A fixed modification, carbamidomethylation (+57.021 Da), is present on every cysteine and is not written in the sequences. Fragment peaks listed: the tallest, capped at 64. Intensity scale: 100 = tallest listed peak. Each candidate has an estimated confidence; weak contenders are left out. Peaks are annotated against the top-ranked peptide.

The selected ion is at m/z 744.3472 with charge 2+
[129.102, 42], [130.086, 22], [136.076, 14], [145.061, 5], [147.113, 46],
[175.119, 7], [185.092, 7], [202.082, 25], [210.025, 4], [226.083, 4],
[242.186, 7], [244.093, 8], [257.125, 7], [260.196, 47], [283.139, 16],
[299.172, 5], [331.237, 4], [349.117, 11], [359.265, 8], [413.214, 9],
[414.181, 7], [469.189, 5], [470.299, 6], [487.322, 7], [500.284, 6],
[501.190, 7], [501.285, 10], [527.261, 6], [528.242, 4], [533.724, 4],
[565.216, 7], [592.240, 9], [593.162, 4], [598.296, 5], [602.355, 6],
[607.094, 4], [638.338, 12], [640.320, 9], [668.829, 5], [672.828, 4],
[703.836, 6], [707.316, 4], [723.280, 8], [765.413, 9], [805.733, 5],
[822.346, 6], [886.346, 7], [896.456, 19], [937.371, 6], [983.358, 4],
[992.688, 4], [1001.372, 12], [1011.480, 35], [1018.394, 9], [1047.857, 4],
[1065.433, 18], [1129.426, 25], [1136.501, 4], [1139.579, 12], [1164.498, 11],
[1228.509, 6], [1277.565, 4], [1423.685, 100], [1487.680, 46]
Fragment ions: 129.10 is y1-H2O, 130.09 is y1-NH3, 136.08 is imm. Y, 145.06 is b2, 147.11 is y1, 202.08 is b3, 242.19 is y2-H2O, 244.09 is int DQ, 260.20 is y2, 349.12 is b4, 359.27 is y3, 413.21 is b5-CH4SO, 470.30 is y4-NH3, 487.32 is y4, 501.19 is b9 2+, 528.24 is b6-CH4SO, 565.22 is b10 2+, 592.24 is b6, 602.36 is y5, 723.28 is b7, 765.41 is y6, 822.35 is b8-CH4SO, 886.35 is b8, 896.46 is y7, 937.37 is b9-CH4SO, 983.36 is b9-H2O, 1001.37 is b9, 1011.48 is y8, 1065.43 is b10-CH4SO, 1129.43 is b10, 1139.58 is y9, 1164.50 is b11-CH4SO, 1228.51 is b11, 1487.68 is precursor
Proposed sequence: SGGM[+15.9949]KDMYDQVLK (confidence 99%)
Mods: oxidation on M4 | Elemental formula: C62H102N16O22S2 | Monoisotopic mass: 1486.6796 Da | Error: +0.2 ppm | Matched intensity: 65% | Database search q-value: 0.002 | Measured neutral mass: 1486.680 Da | Order taken from the database: S1-G2

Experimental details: Material from Homo sapiens was analysed. Recorded for this sample: strain: HEK293T; material: cell lysate pulldown; extract: neutravidin affinity pulldown. Protease: trypsin. The instrument was Orbitrap Exploris 480. Fragments with a clear isotope pattern were recalculated as singly charged ions.